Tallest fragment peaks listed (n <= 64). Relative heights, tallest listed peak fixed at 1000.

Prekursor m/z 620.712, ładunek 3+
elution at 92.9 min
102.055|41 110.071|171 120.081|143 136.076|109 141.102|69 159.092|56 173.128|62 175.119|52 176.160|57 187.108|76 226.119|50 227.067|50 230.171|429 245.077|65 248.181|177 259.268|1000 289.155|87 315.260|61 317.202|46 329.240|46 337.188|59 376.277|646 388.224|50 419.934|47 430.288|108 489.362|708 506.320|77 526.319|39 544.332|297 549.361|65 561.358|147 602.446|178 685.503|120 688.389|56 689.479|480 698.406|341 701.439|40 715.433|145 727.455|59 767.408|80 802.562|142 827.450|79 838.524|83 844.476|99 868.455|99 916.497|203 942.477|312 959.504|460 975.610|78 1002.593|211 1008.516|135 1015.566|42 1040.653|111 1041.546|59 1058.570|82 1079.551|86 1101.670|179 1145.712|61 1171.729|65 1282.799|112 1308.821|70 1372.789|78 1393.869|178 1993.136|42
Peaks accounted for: y1 +K(tmt) = 376.277, y2 +L = 489.362, y3 +I = 602.446, y4 +S = 689.479, y5 +L = 802.562, b1 +(tmt)-S = 317.202, b7 = 959.504, b8 +V = 1058.570, y11-NH3²⁺ = 715.433, cleaved tag = 230.171
Proposed peptides:
1. (tmt)-SPDM(ox)IIGVLSILK(tmt) (confidence 0.99)
Elemental formula: C79[13C]8H152N16[15N]2O23S; Theoretical neutral mass: 1859.1208 Da; Matched intensity: 34%; Cleavages seen: 7 of 12; Protein: Plipastatin synthase subunit B (ppsB, P39846); Location: 1560-1572; Measured neutral mass: 1859.114 Da; Order taken from the database: P2-G7

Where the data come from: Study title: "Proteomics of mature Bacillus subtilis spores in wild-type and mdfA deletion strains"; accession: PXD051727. Taxon: Bacillus subtilis PY79. Proteins were proteolysed with trypsin. For these measurements the instrument was Orbitrap Fusion.